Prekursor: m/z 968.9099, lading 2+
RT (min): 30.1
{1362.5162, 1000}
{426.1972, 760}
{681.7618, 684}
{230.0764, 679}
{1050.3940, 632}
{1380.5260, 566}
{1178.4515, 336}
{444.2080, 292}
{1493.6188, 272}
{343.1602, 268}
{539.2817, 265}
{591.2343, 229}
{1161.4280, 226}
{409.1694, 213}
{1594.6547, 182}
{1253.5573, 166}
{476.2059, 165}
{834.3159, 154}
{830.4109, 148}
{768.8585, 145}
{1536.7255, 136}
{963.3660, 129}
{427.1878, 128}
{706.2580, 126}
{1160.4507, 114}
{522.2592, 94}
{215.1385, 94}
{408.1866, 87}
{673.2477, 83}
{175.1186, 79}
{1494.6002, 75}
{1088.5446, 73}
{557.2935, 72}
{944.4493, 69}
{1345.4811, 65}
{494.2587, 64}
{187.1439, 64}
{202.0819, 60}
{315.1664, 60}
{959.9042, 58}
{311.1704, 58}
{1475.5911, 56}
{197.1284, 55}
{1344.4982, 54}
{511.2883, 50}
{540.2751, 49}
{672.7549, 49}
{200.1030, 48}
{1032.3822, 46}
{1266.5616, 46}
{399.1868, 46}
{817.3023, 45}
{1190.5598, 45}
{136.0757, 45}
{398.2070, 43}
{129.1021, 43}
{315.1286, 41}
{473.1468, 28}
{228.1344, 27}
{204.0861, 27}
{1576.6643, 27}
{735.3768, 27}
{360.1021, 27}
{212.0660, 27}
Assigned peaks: 476.21 y4+ | 591.23 y5+ | 706.26 y6+ | 834.32 y7+ | 963.37 y8+ | 1050.39 y9+ | 1178.45 y10+ | 1380.53 y11+ | 1493.62 y12+ | 1594.65 y13+ | 230.08 b2+ | 343.16 b3+ | 444.21 b4+ | 557.29 b5+ | 1032.38 y9-H2O+ | 1160.45 y10-H2O+ | 1161.43 y10-NH3+ | 1362.52 y11-H2O+ | 681.76 y11-H2O++ | 1475.59 y12-H2O+ | 212.07 b2-H2O+ | 426.20 b4-H2O+ | 539.28 b5-H2O+ | 202.08 a2+ | 315.17 a3+ | 959.90 precursor-H2O++ | 187.14 int. LT-CO | 197.13 int. LT-H2O | 215.14 int. LT | 228.13 int. NL
Proposed sequence: DNLTLW[Oxidation]QSEQDDRDGE (0.90)
Modified residues: oxidation on W6
Elemental formula: C78H117N23O35
Cleavages seen: 11 of 15
Order not fixed by the main ion series: D1-N2, R13-E16

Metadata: Protease: trypsin. Acquired with HCD fragmentation.